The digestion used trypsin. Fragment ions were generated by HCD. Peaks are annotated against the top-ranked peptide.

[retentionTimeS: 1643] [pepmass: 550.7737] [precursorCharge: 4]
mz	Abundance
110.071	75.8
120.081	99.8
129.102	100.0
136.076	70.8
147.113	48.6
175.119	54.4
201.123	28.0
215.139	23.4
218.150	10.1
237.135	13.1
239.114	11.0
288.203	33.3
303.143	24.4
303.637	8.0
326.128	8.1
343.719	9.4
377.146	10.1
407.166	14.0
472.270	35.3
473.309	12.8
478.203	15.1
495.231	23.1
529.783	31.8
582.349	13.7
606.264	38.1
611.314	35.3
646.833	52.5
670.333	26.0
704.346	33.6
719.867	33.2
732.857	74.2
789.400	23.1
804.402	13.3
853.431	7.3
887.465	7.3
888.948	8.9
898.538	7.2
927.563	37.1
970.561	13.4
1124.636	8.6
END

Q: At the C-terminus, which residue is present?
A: Arginine (R)

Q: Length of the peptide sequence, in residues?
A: Residues: 19.

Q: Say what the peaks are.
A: 175.12: y1 +R | 288.20: y2 +L | 343.72: y5 2+ +IRE | 472.27: y7 2+ +QE | 529.78: y8 2+ +D | 611.31: y9 2+ +Y | 646.83: y10 2+ +A | 704.35: y11 2+ +D | 732.86: y12 2+ +G | 789.40: y13 2+ +L | 853.43: y14 2+ +Q | 888.95: y15 2+ +A | 495.23: b5 | 407.17: b4-NH3 | 478.20: b5-NH3 | 239.11: b5-H2O 2+ | 606.26: b6-NH3 | 303.14: b6-H2O 2+ | 303.64: b6-NH3 2+ | 110.07: immonium H | 136.08: immonium Y

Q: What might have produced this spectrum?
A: QASHAQLGDAYDQEIRELR - 99%

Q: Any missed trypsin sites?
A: missed=1; after R16.

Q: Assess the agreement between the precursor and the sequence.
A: The calculated value is m/z 550.7740, and the resulting error is -0.5 ppm.

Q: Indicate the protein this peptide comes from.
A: Neurofilament medium polypeptide (NEFM, P07197), residues 140 to 158.

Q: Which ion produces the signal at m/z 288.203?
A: The peak at m/z 288.203 is assigned to y2, which represents the last 2 residues (LR), charge 1+.